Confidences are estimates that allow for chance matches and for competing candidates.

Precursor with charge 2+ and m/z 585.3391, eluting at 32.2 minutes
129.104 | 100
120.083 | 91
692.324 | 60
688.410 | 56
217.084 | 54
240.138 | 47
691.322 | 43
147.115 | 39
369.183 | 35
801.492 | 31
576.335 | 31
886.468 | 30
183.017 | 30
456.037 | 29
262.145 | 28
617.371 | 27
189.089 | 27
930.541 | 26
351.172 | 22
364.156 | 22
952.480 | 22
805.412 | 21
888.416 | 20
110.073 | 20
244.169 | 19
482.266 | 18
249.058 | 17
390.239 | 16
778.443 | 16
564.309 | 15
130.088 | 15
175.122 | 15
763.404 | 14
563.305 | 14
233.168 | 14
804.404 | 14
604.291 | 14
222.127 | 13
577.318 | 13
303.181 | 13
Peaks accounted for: 129.10 = y1-H2O, 130.09 = y1-NH3, 147.12 = y1, 222.13 = b2-H2O, 240.14 = b2, 262.15 = y2, 351.17 = b3-H2O, 369.18 = b3, 390.24 = y3, 482.27 = b4, 576.34 = p-H2O++, 617.37 = y5, 688.41 = y6, 763.40 = b7-NH3, 801.49 = y7, 930.54 = y8
Interpretation: [-17.0265]-QKELANLKDK, almost certain, 99%
Modifications: cyclisation to pyroglutamate on the N-terminus; Molecular formula: C51H88N14O17; Explained intensity: 45%; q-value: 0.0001; Observed mass: 1168.664 Da

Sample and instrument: The protease used was trypsin. The instrument was Q Exactive HF-X, and the fragmentation method was HCD.